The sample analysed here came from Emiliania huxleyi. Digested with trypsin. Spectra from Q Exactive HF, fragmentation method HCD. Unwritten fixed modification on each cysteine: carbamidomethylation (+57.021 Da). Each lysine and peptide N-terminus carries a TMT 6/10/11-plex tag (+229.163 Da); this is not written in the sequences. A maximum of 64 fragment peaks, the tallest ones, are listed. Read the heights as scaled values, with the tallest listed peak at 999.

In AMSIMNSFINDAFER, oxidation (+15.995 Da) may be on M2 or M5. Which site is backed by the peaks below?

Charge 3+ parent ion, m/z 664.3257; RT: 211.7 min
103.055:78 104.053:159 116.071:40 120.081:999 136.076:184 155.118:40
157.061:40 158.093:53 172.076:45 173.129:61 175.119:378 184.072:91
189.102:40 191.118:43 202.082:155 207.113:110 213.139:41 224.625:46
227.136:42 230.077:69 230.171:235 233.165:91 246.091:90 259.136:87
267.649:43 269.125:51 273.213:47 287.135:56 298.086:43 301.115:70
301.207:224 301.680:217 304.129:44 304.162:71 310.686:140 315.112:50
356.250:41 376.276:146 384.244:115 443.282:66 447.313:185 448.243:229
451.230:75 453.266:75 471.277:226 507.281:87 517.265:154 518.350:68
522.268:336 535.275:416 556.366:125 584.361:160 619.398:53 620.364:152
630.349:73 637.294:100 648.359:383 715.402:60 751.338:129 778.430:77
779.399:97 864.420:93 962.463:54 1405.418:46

The modification is located at M2, i.e. AM[+15.9949]SIMNSFINDAFER. With the modification on M2 there is a fit to b2 at 448.243, b3 at 535.275 and b4 at 648.359; with it on M5 there is not.

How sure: firm, 99%
Marked peaks:
* 104.053 = Imm-M
* 120.081 = Imm-F
* 158.093 = y1-NH3
* 175.119 = y1
* 184.072 = internal NS-H2O
* 202.082 = internal NS
* 230.077 = internal ND
* 230.171 = cleaved tag
* 246.091 = internal MN
* 273.213 = a1
* 287.135 = y2-NH3
* 301.115 = internal NDA
* 301.207 = b1
* 304.162 = y2
* 384.244 = b2-CH4SO
* 448.243 = b2
* 451.230 = y3
* 471.277 = b3-CH4SO
* 507.281 = a3
* 517.265 = b3-H2O
* 522.268 = y4
* 535.275 = b3
* 584.361 = b4-CH4SO
* 620.364 = a4
* 630.349 = b4-H2O
* 637.294 = y5
* 648.359 = b4
* 715.402 = b5-CH4SO
* 751.338 = y6
* 779.399 = b5
* 864.420 = y7
* 962.463 = b7-H2O